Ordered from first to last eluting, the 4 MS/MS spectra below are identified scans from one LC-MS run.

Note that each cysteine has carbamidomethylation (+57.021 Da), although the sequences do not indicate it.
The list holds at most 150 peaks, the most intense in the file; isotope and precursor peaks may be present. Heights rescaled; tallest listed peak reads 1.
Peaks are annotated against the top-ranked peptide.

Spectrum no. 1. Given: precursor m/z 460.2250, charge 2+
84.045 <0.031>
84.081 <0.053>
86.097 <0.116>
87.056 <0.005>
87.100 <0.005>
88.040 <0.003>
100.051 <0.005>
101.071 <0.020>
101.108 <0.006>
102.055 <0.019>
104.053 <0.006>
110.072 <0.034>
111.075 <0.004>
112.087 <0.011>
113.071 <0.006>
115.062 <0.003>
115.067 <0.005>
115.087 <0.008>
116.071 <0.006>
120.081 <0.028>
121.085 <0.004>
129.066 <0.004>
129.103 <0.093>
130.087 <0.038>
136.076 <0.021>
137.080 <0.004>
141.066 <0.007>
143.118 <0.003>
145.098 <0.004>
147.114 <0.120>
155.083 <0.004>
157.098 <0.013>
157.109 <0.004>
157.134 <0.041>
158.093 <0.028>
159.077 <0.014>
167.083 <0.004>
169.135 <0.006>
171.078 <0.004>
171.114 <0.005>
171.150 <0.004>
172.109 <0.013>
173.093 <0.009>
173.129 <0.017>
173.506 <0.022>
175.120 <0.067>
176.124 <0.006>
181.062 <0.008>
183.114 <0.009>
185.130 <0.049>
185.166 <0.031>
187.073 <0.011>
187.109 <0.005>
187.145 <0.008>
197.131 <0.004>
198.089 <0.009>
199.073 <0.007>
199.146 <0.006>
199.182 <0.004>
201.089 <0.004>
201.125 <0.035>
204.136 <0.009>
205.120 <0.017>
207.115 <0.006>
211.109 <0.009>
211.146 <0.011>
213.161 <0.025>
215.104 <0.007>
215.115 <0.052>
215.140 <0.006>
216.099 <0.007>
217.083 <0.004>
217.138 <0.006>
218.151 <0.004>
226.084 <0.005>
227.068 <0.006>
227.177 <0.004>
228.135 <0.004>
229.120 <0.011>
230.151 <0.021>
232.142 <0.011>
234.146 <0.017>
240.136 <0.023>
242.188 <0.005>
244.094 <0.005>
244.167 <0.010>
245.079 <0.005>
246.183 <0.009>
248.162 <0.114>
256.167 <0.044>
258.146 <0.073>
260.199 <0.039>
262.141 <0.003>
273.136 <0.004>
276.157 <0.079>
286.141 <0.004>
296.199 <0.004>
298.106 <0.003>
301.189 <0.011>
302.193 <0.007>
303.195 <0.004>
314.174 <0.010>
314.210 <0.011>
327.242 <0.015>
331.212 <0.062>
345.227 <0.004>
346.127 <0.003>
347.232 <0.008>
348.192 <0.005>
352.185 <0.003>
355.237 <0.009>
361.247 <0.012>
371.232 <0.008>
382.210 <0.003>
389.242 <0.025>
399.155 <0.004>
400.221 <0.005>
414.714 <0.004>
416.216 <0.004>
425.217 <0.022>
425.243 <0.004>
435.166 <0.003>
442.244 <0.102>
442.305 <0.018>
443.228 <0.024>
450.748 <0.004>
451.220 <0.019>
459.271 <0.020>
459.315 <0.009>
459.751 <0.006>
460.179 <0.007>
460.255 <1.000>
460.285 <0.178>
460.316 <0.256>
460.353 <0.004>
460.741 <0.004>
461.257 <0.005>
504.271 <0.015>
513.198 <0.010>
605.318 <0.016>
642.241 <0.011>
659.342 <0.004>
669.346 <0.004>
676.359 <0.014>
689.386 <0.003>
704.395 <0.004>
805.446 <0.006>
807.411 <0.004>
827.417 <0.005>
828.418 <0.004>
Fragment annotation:
147.114,y1
260.199,y2
389.242,y3
504.271,y4
605.318,y5
676.359,y6
244.094,b2
129.103,y1-H2O
130.087,y1-NH3
242.188,y2-H2O
371.232,y3-H2O
226.084,b2-H2O
227.068,b2-NH3
298.106,b3-NH3
399.155,b4-NH3
513.198,b5-H2O
642.241,b6-H2O
101.071,a1
216.099,a2
451.220,p-H2O²⁺
346.127,internal TDE
84.045,imm(E-H2O)
84.081,imm(K-NH3)
86.097,imm(L/I)
88.040,imm(D)
101.108,imm(K)
102.055,imm(E)
87.100,imm(L/I) iso1
Call: QDATDELK (almost certain, 99%)
Error: +6.5 ppm
Intensity explained: 18%

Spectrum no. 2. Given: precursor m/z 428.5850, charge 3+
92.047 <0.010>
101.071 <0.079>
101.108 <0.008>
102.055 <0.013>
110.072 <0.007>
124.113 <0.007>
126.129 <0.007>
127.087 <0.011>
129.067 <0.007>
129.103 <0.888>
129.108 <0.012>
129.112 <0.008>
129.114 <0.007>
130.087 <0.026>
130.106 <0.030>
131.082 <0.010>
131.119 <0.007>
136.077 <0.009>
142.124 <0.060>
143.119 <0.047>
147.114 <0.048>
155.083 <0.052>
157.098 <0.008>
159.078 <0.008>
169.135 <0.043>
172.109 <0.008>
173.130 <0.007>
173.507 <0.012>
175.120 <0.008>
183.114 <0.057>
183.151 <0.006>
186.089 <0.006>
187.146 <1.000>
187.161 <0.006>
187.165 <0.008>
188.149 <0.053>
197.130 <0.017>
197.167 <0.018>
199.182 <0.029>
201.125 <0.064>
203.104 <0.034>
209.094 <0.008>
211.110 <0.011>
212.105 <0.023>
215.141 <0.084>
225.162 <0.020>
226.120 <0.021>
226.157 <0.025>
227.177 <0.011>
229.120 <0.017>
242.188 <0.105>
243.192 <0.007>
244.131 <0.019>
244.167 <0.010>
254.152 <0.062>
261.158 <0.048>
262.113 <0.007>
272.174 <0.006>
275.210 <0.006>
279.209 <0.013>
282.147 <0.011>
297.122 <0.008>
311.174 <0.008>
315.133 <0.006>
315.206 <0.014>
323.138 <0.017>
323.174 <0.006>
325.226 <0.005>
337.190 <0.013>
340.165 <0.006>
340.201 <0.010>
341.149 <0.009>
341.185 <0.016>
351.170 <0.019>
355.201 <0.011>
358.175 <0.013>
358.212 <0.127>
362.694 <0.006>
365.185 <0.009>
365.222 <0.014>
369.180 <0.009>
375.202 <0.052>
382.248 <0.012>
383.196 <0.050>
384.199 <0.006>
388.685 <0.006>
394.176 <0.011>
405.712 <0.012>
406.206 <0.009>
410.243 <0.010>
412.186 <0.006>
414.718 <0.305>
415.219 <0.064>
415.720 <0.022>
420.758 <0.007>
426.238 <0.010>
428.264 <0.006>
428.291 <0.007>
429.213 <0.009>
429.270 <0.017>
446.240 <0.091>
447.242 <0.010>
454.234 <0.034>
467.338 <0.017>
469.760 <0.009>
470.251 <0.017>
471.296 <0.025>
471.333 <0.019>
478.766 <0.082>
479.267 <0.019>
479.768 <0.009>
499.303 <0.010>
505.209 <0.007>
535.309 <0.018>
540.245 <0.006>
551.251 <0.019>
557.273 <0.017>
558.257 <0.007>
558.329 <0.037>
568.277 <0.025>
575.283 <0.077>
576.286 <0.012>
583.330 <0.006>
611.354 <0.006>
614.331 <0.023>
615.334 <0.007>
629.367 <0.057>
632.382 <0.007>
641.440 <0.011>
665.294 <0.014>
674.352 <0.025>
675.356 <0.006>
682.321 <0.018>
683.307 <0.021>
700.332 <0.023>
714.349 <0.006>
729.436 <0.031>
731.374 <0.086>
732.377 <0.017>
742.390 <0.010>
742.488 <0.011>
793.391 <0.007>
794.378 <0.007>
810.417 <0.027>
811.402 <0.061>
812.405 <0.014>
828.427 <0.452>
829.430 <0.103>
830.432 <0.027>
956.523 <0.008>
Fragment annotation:
147.114,y1
261.158,y2
131.082,y2²⁺
375.202,y3
446.240,y4
575.283,y5
674.352,y6
731.374,y7
828.427,y8
414.718,y8²⁺
956.523,y9
478.766,y9²⁺
535.309,y10²⁺
215.141,b2
129.103,y1-H2O
130.087,y1-NH3
244.131,y2-NH3
358.175,y3-NH3
557.273,y5-H2O
558.257,y5-NH3
714.349,y7-NH3
810.417,y8-H2O
811.402,y8-NH3
405.712,y8-H2O²⁺
406.206,y8-NH3²⁺
469.760,y9-H2O²⁺
470.251,y9-NH3²⁺
197.130,b2-H2O
187.146,a2
127.087,internal PG-CO
155.083,internal PG
157.098,internal GV
186.089,internal AN
199.182,internal IL-CO
201.125,internal VE-CO
211.110,internal VE-H2O
226.157,internal KP
227.177,internal IL
229.120,internal VE
242.188,internal LK
254.152,internal PGV
297.122,internal EAN-H2O
315.133,internal EAN
382.248,internal KPGV
383.196,internal PGVE
454.234,internal PGVEA
568.277,internal PGVEAN
101.108,imm(K)
102.055,imm(E)
188.149,a2 iso1
243.192,internal LK iso1
384.199,internal PGVE iso1
415.219,y8²⁺ iso1
415.720,y8²⁺ iso2
447.242,y4 iso1
479.267,y9²⁺ iso1
479.768,y9²⁺ iso2
576.286,y5 iso1
675.356,y6 iso1
732.377,y7 iso1
812.405,y8-NH3 iso1
829.430,y8 iso1
830.432,y8 iso2
Call: TILKPGVEANNK (almost certain, 99%)
Error: +6.7 ppm
Intensity explained: 76%

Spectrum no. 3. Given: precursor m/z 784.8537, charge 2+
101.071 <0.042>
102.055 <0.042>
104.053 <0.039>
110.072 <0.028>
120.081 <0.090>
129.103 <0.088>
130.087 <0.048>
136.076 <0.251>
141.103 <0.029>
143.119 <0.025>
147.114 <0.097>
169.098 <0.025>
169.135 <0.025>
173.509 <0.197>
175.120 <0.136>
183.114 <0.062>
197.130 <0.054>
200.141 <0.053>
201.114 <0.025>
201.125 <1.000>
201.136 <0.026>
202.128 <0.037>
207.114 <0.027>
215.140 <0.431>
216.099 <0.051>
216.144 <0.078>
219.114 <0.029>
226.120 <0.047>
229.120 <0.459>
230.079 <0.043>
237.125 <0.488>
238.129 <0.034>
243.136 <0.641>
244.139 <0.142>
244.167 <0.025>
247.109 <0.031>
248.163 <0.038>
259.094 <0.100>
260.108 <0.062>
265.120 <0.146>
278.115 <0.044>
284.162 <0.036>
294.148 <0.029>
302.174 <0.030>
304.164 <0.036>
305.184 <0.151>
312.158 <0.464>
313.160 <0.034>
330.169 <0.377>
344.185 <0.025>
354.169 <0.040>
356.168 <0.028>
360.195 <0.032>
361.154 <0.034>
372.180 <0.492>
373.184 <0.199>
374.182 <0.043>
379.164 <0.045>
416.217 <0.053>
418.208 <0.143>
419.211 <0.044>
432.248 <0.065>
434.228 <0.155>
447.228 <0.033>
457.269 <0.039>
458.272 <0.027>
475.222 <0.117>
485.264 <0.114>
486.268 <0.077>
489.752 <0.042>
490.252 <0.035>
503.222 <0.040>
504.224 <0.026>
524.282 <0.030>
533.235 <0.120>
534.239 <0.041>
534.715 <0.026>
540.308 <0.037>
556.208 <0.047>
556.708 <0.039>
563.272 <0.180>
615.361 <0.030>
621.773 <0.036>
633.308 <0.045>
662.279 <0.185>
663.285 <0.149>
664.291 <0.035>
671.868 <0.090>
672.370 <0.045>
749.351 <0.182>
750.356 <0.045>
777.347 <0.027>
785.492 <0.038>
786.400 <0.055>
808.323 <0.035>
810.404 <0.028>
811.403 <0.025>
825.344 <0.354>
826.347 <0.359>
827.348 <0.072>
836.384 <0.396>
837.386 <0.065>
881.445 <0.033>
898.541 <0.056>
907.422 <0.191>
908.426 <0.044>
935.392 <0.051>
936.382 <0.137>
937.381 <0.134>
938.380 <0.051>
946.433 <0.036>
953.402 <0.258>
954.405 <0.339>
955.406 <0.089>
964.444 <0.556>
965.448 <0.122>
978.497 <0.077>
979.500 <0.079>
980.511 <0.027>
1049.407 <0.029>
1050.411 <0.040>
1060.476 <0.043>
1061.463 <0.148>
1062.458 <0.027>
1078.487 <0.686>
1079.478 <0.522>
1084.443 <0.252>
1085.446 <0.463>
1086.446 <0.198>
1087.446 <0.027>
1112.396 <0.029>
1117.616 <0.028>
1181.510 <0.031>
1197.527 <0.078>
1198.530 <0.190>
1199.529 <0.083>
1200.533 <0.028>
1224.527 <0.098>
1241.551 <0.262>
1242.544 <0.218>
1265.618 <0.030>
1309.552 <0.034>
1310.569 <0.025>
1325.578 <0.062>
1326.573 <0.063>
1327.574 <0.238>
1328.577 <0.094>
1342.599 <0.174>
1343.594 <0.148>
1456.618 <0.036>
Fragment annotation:
175.120,y1
304.164,y2
418.208,y3
533.235,y4
662.279,y5
825.344,y6
953.402,y7
1084.443,y8
1197.527,y9
1326.573,y10
243.136,b2
372.180,b3
485.264,b4
907.422,b7
808.323,y6-NH3
935.392,y7-H2O
936.382,y7-NH3
1309.552,y10-NH3
354.169,b3-H2O
215.140,a2
344.185,a3
457.269,a4
503.222,internal EELM
101.071,imm(Q)
102.055,imm(E)
104.053,imm(M)
136.076,imm(Y)
216.144,a2 iso1
244.139,b2 iso1
373.184,b3 iso1
419.211,y3 iso1
486.268,b4 iso1
504.224,internal EELM iso1
534.239,y4 iso1
663.285,y5 iso1
664.291,y5 iso2
826.347,y6 iso1
827.348,y6 iso2
908.426,b7 iso1
937.381,y7-NH3 iso1
938.380,y7-NH3 iso2
Call: LEELMQYEDNER (almost certain, 99%)
Error: +6.6 ppm
Intensity explained: 32%

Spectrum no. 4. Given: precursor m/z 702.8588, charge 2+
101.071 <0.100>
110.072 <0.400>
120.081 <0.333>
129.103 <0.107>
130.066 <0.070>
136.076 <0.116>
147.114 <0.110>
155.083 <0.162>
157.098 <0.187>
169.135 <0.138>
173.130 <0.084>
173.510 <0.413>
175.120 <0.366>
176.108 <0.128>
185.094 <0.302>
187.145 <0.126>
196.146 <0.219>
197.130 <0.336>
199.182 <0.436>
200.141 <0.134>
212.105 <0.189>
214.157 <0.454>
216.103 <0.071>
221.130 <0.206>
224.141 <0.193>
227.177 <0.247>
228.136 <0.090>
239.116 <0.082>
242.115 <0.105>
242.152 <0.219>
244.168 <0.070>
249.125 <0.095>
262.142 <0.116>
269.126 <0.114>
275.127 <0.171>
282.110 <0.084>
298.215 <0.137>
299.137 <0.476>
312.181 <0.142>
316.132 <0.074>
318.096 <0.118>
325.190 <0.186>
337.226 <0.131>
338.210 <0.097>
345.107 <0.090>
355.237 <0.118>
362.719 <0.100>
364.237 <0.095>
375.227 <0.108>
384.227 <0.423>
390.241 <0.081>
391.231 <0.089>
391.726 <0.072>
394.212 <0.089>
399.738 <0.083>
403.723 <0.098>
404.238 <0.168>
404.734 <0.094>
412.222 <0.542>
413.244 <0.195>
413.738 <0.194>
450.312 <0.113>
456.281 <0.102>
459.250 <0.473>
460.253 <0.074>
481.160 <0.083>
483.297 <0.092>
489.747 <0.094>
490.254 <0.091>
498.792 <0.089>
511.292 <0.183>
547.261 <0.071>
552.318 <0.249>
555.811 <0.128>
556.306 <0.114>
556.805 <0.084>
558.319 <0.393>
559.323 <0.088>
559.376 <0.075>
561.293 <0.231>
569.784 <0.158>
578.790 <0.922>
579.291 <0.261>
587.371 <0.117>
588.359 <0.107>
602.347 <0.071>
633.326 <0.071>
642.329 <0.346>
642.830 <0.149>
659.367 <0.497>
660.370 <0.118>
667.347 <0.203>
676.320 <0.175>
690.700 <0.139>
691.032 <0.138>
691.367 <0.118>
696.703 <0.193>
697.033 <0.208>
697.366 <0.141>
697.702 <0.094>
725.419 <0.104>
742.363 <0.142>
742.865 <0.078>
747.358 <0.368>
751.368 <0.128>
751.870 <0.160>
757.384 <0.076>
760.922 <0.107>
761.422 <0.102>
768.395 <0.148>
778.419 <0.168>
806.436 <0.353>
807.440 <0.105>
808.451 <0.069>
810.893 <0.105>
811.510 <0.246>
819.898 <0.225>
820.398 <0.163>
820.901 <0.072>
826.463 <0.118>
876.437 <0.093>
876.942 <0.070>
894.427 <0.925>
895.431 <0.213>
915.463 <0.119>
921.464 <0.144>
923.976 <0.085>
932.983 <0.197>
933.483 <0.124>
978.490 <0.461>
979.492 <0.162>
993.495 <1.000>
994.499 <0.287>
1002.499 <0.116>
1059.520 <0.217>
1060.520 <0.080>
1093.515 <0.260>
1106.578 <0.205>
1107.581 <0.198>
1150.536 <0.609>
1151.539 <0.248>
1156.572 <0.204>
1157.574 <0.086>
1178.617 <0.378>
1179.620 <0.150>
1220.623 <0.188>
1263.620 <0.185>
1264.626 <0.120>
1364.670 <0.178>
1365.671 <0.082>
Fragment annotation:
147.114,y1
262.142,y2
375.227,y3
561.293,y5
676.320,y6
747.358,y7
894.427,y8
993.495,y9
1106.578,y10
1220.623,y11
185.094,b2
299.137,b3
412.222,b4
511.292,b5
915.463,b9
129.103,y1-H2O
282.110,b3-NH3
394.212,b4-H2O
157.098,a2
384.227,a4
483.297,a5
325.190,internal PNI
120.081,imm(F)
895.431,y8 iso1
994.499,y9 iso1
1107.581,y10 iso1
Call: SPNIVFADADLDK (almost certain, 99%)
Error: +7.0 ppm
Intensity explained: 26%

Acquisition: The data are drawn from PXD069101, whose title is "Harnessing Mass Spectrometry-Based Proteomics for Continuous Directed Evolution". The sample derives from Saccharomyces cerevisiae. Experimental condition: method: nano C18 LC, Orbitrap Fusion DDA, label-free. The proteins underwent trypsin digestion. MS/MS fragmentation: HCD.